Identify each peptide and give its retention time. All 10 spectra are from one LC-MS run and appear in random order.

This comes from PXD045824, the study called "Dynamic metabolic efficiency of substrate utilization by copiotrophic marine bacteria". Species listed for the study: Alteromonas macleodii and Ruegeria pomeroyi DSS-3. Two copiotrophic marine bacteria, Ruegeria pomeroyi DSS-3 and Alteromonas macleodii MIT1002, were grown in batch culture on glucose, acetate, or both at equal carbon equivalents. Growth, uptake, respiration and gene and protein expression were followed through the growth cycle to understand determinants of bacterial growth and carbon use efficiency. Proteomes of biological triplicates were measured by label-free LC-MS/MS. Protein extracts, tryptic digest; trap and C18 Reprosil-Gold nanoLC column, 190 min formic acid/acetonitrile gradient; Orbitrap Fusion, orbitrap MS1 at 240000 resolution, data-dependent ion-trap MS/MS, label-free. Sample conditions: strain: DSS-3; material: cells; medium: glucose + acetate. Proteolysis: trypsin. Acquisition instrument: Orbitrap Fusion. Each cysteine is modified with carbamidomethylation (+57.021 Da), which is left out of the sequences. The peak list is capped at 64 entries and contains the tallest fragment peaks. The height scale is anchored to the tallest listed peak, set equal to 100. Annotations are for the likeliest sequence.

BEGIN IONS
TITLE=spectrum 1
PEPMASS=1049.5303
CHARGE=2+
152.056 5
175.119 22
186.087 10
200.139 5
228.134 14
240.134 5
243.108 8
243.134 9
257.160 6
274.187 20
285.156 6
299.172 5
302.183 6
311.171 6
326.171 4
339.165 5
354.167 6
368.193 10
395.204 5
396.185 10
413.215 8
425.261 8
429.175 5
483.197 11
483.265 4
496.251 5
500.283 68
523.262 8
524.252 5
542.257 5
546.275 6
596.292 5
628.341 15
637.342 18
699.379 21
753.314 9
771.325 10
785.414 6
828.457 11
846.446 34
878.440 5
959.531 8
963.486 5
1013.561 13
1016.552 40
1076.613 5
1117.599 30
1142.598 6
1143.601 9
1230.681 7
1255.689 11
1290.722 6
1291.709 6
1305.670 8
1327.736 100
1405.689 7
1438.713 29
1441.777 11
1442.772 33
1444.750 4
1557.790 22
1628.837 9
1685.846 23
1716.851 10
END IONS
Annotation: y12 = 1327.74, y4 = 500.28, y9 = 1016.55, y7 = 846.45, y13 = 1442.77, y10 = 1117.60, y16 = 1685.85, y14 = 1557.79, y1 = 175.12, y6 = 699.38, y2 = 274.19, y5 = 628.34, b3 = 228.13, int(GQ) = 186.09, b9 = 771.33, b5-17 = 396.19, y15 = 1628.84, b9-18 = 753.31, y8 = 959.53, b5 = 413.22, int(GQG) = 243.11, b7-18 = 523.26, y11 = 1230.68, y2-17 = 257.16, b4 = 285.16, int(LGQ) = 299.17, a3 = 200.14, b7-17 = 524.25, b5-18 = 395.20, int(DPL) = 326.17
Candidate peptides: {"GGLGQGADDPLTGLFAQPEVR": "firm"}
Recorded at 117.1 min

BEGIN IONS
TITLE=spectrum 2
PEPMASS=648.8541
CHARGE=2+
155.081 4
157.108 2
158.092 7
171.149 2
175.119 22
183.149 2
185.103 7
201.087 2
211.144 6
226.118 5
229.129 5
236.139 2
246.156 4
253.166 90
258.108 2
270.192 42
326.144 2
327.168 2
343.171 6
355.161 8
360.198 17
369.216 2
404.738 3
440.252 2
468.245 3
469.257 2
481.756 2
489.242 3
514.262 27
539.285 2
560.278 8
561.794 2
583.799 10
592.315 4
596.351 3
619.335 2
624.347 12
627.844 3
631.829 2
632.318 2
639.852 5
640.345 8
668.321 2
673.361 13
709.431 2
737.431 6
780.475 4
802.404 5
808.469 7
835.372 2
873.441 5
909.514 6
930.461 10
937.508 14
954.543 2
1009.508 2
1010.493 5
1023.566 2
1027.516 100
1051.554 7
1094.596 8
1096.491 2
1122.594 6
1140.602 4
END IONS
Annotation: y10 = 1027.52, b2-17 = 253.17, b2 = 270.19, y10(2+) = 514.26, y1 = 175.12, y3 = 360.20, b9 = 937.51, y6 = 673.36, b6 = 624.35, y11-17(2+) = 583.80, y9 = 930.46, a11 = 1094.60, prec-17(2+) = 640.35, y5 = 560.28, int(PGAE) = 355.16, b8 = 808.47, b10 = 1051.55, y1-17 = 158.09, a9 = 909.51, b7 = 737.43, b11 = 1122.59, y3-17 = 343.17, y8 = 873.44, y10-17 = 1010.49, int(PGA) = 226.12, prec-18(2+) = 639.85, y7 = 802.40, y2-17 = 229.13, int(PG) = 155.08, y11(2+) = 592.32, a8 = 780.48, y2 = 246.16, y4 = 489.24, b8(2+) = 404.74, a6 = 596.35, int(PGAEL) = 468.25, y10-18 = 1009.51, b9(2+) = 469.26, a7 = 709.43, int(PGAELA) = 539.29, int(AE) = 201.09, b7(2+) = 369.22, b11(2+) = 561.79, int(GAE) = 258.11, y1-18 = 157.11
Candidate peptides: {"LRPGAELAENAR": "firm"}
Recorded at 45.5 min

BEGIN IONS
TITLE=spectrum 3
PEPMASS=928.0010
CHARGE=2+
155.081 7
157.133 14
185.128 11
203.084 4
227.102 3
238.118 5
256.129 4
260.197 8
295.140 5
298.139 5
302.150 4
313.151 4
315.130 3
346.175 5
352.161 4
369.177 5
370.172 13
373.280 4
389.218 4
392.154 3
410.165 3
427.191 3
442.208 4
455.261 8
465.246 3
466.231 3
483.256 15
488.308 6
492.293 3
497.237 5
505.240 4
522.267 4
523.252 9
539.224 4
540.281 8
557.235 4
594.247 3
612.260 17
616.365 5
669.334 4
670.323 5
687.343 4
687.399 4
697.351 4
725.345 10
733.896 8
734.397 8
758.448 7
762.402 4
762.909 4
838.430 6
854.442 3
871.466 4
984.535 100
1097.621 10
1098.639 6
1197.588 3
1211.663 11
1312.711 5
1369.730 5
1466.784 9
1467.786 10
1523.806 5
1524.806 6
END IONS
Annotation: y9 = 984.54, int(PEAAQD) = 612.26, int(PGTNI) = 483.26, a2 = 157.13, int(PGTN) = 370.17, y11 = 1211.66, b2 = 185.13, y10 = 1097.62, y14 isotope = 1467.79, y14 = 1466.78, y14(2+) isotope = 734.40, y14(2+) = 733.90, y2 = 260.20, int(GP) = 155.08, y4 = 488.31, y15 isotope = 1524.81, int(PEA) = 298.14, y5 = 616.37, int(PGT-18) = 238.12, y15 = 1523.81, y12 = 1312.71, int(PEAAQ) = 497.24, y13 = 1369.73, int(PEAA) = 369.18, int(PGT) = 256.13, b9 = 871.47, y6 = 687.40, int(GPGT) = 313.15, int(FGP) = 302.15, y15(2+) isotope = 762.91, b4 = 389.22, y3 = 373.28, y15(2+) = 762.40, int(PE) = 227.10, b9-17 = 854.44, int(AQD) = 315.13
Candidate peptides: {"AIFGPGTNIPEAAQDILK": "firm"}
Recorded at 119.0 min

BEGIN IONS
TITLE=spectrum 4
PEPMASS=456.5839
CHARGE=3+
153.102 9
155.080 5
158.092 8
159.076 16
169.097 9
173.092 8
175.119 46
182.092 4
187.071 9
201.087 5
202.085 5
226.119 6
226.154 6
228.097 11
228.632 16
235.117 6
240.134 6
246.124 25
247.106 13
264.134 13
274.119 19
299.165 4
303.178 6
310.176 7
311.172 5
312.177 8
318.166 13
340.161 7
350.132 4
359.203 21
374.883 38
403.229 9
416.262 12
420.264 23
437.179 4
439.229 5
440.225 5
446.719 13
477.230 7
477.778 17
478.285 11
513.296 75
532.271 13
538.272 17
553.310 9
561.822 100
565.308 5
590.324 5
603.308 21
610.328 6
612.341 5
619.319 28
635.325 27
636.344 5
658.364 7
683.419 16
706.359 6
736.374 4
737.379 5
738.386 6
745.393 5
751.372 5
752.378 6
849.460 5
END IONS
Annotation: y10(2+) = 561.82, y9(2+) = 513.30, y1 = 175.12, y10(3+) = 374.88, y7(2+) = 420.26, y8(2+) = 477.78, y6 = 683.42, b9-18(2+) = 446.72, b3-18 = 228.10, y10-17(2+) = 553.31, y1-17 = 158.09, y11(2+) = 612.34, int(PADR) = 440.23
Candidate peptides: {"GSTPADRPQAIVR": "firm"}
Recorded at 41.5 min

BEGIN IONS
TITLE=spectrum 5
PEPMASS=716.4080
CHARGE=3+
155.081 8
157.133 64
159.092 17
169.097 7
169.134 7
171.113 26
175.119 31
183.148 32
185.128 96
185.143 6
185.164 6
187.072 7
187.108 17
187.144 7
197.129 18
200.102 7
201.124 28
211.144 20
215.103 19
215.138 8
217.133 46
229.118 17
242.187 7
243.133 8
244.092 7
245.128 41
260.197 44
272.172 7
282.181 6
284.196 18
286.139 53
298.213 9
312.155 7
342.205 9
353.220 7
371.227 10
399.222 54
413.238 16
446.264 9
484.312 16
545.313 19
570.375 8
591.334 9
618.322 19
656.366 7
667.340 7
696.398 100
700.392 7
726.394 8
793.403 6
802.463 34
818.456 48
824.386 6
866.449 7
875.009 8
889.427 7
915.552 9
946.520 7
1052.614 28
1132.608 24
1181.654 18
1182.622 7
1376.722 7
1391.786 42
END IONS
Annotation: y13(2+) = 696.40, b2 = 185.13, a2 = 157.13, b4 = 399.22, int(AVD) = 286.14, y15(2+) = 818.46, int(PF-28) = 217.13, y2 = 260.20, y13 = 1391.79, int(PF) = 245.13, y8 = 802.46, int(IP-28) = 183.15, int(SL) = 201.12, y10 = 1052.61, int(AV) = 171.11, int(IP) = 211.14, int(VD) = 215.10, y11 = 1181.65, b3 = 284.20, int(DI) = 229.12, int(VD-28) = 187.11, a4 = 371.23, y4 = 446.26, y9 = 915.55, y11(2+) = 591.33, int(IE-28) = 215.14, int(IE) = 243.13, y16(2+) = 875.01, int(AD) = 187.07, y2-18 = 242.19
Candidate peptides: {"LAVDIPFPIEHLGSLVADLK": "firm"}
Recorded at 143.8 min

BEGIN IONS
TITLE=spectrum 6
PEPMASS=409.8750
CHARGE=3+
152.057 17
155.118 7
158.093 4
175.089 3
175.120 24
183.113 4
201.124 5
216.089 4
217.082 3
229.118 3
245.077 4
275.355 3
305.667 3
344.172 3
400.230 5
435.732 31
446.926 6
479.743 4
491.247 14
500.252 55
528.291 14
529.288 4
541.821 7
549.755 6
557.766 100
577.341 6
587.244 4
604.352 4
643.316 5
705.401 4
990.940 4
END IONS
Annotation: y10(2+) = 557.77, y9(2+) = 500.25, y8(2+) = 435.73, y1 = 175.12, y9-18(2+) = 491.25, y5 = 528.29, y4 = 400.23, a2 = 201.12, y6 = 643.32, int(DE) = 245.08, y1-17 = 158.09, b2 = 229.12, int(DE-28) = 217.08
Candidate peptides: {"IDEARDQGPAR": "firm"}
Recorded at 29.9 min

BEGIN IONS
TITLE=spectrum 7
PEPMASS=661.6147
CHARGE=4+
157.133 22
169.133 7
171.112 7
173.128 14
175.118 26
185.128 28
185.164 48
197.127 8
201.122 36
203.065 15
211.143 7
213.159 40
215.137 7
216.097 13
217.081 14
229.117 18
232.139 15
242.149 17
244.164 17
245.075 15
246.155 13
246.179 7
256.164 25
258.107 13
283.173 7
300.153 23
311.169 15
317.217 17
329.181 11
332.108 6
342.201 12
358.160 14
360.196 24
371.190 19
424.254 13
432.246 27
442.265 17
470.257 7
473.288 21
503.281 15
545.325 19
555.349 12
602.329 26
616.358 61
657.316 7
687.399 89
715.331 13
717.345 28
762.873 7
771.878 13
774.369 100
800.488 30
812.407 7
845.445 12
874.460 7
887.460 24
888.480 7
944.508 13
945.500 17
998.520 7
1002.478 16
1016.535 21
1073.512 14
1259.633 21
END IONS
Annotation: y7 = 687.40, y6 = 616.36, a2 = 185.16, b2 = 213.16, y8 = 800.49, y4 = 432.25, int(AAL) = 256.16, int(VEA) = 300.15, y12 = 1259.63, b11 = 1016.54, y5 = 545.33, int(EQI) = 371.19, y3 = 317.22, b10 = 945.50, a5 = 442.27, int(AGI) = 242.15, int(EAG) = 258.11, b3 = 342.20, b11-18 = 998.52, b9 = 874.46, b5 = 470.26, y2 = 246.18, int(SDE) = 332.11
Candidate peptides: {"LVEAGIGSFAALAALSDEQIAAIDAVK": "good"}
Recorded at 142.6 min

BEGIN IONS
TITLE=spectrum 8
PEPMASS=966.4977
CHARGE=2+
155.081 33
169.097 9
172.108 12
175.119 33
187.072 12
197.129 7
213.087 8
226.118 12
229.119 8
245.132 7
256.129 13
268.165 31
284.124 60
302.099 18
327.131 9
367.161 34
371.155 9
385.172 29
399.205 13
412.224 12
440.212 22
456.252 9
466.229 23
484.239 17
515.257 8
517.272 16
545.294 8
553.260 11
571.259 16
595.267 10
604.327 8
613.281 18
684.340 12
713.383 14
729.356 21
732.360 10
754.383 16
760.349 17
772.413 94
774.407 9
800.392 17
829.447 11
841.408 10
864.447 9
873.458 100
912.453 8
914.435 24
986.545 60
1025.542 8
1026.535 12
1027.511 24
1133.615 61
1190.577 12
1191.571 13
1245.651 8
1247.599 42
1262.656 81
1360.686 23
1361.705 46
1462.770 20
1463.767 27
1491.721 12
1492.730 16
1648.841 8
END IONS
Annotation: y9 = 873.46, y8 = 772.41, y12 = 1262.66, y11 = 1133.62, int(PGE) = 284.12, y10 = 986.55, y1 = 175.12, int(PGET) = 385.17, y14 isotope = 1463.77, y14 = 1462.77, int(PGETVE) = 613.28, int(PGETV) = 484.24, int(PAG) = 226.12, b6-18 = 553.26, b2-18 = 169.10, int(SPGE) = 371.16, y17-18(2+) = 864.45, y16 = 1648.84, y6 = 604.33
Candidate peptides: {"VSPGETVEFITPAGGAMLR": "firm"}
Likely also present: GDPGLMLGYLNAPDEAAAR (2+, m/z 965.97): b4 = 327.13, b5 = 440.21, y5 = 517.27, b7 = 684.34, y7 = 729.36, y8 = 800.39, y9 = 914.44, y10 = 1027.51, y11 = 1190.58, y12 = 1247.60, y13 = 1360.69, y14 = 1491.72
Recorded at 106.3 min

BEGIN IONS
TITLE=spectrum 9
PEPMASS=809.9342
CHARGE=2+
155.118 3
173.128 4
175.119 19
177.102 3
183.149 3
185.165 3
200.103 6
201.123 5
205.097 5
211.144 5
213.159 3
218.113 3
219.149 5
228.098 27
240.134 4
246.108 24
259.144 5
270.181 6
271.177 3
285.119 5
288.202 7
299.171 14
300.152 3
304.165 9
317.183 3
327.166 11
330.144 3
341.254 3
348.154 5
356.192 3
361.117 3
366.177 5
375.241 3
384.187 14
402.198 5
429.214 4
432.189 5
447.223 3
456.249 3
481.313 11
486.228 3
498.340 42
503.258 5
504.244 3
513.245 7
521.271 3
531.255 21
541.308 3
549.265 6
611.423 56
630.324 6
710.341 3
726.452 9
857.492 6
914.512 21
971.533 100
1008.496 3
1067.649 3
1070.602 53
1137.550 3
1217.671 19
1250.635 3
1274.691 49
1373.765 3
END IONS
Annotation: y9 = 971.53, y5 = 611.42, y10 = 1070.60, y12 = 1274.69, y4 = 498.34, b3-18 = 228.10, b3 = 246.11, b6-18 = 531.26, y8 = 914.51, y11 = 1217.67, y1 = 175.12, b5-18 = 384.19, b4-18 = 327.17, y4-17 = 481.31, y6 = 726.45, int(VGF) = 304.17, y2 = 288.20, y7 = 857.49, b7-18 = 630.32, b6 = 549.27, int(IP) = 211.14, int(GF) = 205.10, int(TV) = 201.12, b5 = 402.20, int(TV-28) = 173.13, y13 = 1373.77, a3 = 218.11, int(GGMD) = 361.12, int(GF-28) = 177.10, y2-17 = 271.18, a6 = 521.27, int(IP-28) = 183.15
Candidate peptides: {"SGTVGFVGGMDIPLIR": "firm"}
Recorded at 120.7 min

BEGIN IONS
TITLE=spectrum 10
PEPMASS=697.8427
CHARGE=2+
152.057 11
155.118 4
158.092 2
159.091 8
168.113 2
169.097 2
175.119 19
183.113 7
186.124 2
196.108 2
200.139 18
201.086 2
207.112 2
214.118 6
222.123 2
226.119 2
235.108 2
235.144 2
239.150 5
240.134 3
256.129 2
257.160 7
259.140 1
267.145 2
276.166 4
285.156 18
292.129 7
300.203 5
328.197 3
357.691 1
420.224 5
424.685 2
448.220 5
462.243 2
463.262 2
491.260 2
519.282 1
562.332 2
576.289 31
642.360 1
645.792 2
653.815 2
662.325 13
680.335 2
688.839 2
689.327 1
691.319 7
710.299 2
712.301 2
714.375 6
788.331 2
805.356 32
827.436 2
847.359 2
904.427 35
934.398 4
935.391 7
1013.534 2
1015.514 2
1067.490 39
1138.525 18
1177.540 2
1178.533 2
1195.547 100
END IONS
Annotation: y10 = 1195.55, y8 = 1067.49, y7 = 904.43, y6 = 805.36, y4 = 576.29, y1 = 175.12, b2 = 200.14, y9 = 1138.53, y11(2+) = 662.33, imm. W = 159.09, y5 = 691.32, int(GAY) = 292.13, b3 = 257.16, b2-17 = 183.11, int(VN) = 214.12, int(KGAY) = 420.22, int(AYVN) = 448.22, b3-18 = 239.15, a4 = 300.20, y2 = 276.17, b4 = 328.20, b3-17 = 240.13, y3 = 462.24, b5 = 491.26, y6-17 = 788.33, y1-17 = 158.09, prec-18(2+) = 688.84, y10-18 = 1177.54, int(KG) = 186.12, int(AY-28) = 207.11, int(AY) = 235.11, y11-17(2+) = 653.82, y2-17 = 259.14, prec-17(2+) = 689.33
Candidate peptides: {"AKGAYVNDNWTR": "firm"}
Recorded at 51.3 min